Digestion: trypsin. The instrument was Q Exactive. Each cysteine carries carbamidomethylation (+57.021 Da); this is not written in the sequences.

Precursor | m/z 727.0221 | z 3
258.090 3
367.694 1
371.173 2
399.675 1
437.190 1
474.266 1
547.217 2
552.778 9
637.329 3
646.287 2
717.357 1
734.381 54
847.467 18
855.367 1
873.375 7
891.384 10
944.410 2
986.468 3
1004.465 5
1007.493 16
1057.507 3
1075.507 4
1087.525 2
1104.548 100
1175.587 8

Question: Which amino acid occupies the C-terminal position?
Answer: R, arginine.

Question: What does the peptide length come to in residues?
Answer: Number of residues: 20.

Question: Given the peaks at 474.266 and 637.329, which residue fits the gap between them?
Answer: The step is 163.063; tyrosine (Y) has residue mass 163.063 and matches it.

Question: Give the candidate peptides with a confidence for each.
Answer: LSCGEVTSGLAPCLPYLEGR (secure, 99%)

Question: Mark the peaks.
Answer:
internal PC 258.090
y6++ 367.694
internal PCL 371.173
y4 474.266
b5 547.217
y9++ 552.778
y5 637.329
b6 646.287
y6-NH3 717.357
y6 734.381
y7 847.467
b9-H2O 873.375
b9 891.384
b10 1004.465
y8 1007.493
b11 1075.507
y9-NH3 1087.525
y9 1104.548
y10 1175.587